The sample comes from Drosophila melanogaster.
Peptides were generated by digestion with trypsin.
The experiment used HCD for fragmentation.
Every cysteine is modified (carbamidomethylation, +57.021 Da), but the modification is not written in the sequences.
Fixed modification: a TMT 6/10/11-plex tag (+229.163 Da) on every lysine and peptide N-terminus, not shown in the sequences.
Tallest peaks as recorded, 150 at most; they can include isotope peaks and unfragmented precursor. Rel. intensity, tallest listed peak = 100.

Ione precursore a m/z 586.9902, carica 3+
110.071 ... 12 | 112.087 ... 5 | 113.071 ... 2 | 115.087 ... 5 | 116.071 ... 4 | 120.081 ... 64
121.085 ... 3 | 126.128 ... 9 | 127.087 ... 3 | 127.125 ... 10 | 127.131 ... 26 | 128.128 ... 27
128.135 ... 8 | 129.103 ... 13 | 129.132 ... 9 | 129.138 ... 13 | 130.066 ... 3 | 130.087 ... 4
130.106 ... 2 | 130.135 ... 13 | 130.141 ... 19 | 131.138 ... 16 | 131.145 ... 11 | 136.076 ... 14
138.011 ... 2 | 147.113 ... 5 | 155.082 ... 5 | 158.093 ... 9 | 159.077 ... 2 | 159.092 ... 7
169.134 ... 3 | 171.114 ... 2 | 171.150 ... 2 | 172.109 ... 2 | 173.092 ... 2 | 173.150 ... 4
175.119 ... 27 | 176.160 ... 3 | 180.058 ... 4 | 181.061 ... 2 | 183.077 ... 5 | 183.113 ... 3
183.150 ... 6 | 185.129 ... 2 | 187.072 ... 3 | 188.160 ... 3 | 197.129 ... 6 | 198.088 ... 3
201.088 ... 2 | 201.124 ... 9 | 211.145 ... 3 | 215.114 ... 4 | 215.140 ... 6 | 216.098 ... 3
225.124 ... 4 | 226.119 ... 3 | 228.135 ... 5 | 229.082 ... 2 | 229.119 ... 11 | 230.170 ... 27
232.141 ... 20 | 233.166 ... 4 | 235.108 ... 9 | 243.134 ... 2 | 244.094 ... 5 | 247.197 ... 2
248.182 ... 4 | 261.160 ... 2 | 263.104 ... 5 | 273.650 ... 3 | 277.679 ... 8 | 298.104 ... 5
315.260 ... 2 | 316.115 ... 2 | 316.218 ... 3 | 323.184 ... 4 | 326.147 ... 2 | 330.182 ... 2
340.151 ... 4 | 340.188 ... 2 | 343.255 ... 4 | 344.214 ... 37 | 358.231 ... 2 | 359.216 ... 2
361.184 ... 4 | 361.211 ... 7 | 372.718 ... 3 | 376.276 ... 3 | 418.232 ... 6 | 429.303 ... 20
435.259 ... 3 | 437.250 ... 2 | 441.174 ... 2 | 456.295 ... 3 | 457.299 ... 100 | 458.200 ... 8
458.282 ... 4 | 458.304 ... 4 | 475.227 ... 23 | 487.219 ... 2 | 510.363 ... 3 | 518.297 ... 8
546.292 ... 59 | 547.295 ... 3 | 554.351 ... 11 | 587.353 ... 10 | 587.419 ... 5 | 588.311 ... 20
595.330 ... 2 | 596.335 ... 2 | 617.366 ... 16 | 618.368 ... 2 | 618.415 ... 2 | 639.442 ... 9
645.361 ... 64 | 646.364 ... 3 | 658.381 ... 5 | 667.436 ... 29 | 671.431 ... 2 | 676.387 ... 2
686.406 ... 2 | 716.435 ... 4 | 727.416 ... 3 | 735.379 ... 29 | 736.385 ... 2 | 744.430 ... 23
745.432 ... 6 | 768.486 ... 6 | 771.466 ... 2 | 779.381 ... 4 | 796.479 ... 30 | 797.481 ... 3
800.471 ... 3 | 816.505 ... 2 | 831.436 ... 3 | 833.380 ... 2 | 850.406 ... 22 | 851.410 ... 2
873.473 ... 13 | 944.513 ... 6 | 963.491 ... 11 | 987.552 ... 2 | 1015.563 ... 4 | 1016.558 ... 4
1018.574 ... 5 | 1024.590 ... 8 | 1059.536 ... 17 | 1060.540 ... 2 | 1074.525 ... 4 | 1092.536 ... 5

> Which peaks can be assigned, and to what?
* 175.119 = y1
* 232.141 = y2
* 361.184 = y3
* 475.227 = y4
* 735.379 = y6
* 850.406 = y7
* 963.491 = y8
* 1092.536 = y9
* 344.214 = b1
* 457.299 = b2
* 554.351 = b3
* 667.436 = b4
* 796.479 = b5
* 1024.590 = b7
* 158.093 = y1-NH3
* 215.114 = y2-NH3
* 458.200 = y4-NH3
* 833.380 = y7-NH3
* 1074.525 = y9-H2O
* 316.218 = a1
* 429.303 = a2
* 639.442 = a4
* 768.486 = a5
* 159.077 = internal EG-CO
* 183.150 = internal LP-CO
* 187.072 = internal EG
* 201.124 = internal LD-CO
* 211.145 = internal LP
* 215.140 = internal IE-CO
* 216.098 = internal NE-CO
* 225.124 = internal IE-H2O
* 228.135 = internal LN
* 229.119 = internal LD
* 233.166 = internal FL-CO
* 235.108 = internal DF-CO
* 243.134 = internal IE
* 244.094 = internal NE
* 261.160 = internal FL
* 263.104 = internal DF
* 340.188 = internal PIE
* 112.087 = R-NH3 immonium
* 120.081 = F immonium
* 230.170 = whole tag
* 126.128 = reporter
* 127.125 = reporter
* 127.131 = reporter
* 128.128 = reporter
* 128.135 = reporter
* 129.132 = reporter
* 129.138 = reporter
* 130.135 = reporter
* 130.141 = reporter
* 131.138 = reporter
* 131.145 = reporter
* 121.085 = F immonium+i
* 458.304 = b2+i
* 736.385 = y6+i
* 797.481 = b5+i
* 851.410 = y7+i

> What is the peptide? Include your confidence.
#1 NLPIELDFLNEGR (prob. 99%)

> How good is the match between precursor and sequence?
The error is -1.5 ppm relative to the theoretical m/z of 586.9911.

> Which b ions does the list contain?
b1, b2, b3, b4, b5 and b7.

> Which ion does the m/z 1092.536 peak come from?
m/z 1092.536, ion y9, the last 9 residues (ELDFLNEGR), charge 1+.